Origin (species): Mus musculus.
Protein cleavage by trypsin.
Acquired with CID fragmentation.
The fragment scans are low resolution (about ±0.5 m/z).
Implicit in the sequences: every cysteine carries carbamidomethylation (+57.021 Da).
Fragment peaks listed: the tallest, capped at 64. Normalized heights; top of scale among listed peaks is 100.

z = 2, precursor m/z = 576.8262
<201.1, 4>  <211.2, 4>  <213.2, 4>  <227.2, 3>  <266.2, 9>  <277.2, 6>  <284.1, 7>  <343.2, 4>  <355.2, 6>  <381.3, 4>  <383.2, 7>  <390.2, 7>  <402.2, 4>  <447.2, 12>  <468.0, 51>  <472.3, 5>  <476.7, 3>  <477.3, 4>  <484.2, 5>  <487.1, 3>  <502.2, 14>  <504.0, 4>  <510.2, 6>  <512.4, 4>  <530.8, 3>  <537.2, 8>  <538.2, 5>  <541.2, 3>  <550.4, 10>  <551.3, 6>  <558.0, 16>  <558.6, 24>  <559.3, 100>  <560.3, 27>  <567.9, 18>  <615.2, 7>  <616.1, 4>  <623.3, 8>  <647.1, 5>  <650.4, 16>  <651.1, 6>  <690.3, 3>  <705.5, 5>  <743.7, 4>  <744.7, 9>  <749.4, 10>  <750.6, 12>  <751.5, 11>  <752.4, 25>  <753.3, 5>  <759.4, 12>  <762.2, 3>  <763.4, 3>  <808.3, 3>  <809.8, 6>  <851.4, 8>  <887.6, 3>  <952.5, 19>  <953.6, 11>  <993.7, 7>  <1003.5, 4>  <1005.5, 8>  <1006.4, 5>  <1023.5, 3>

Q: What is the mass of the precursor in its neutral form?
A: 1151.638 Da, from (m/z − 1.00728) × 2.

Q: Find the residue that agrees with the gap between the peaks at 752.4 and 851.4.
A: Observed 99.0, residue mass 99.1, matched to valine (V).

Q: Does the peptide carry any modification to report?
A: Yes, it carries a heavy SILAC label on K10.

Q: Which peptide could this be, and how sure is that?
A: ISTVELEDLK[+6.0201] 0.99

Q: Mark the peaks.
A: 468.0 -> y8-H2O^2, 752.4 -> y6, 952.5 -> y8, 567.9 -> precursor-H2O^2, 953.6 -> y8+i, 266.2 -> y2, 851.4 -> y7, 623.3 -> y5, 383.2 -> b4-H2O, 284.1 -> b3-H2O, 510.2 -> y4, 753.3 -> y6+i, 381.3 -> y3, 201.1 -> b2

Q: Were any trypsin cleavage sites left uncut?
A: Zero.

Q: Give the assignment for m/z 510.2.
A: The peak at m/z 510.2 is y4: the last 4 residues (EDLK), charge 1+.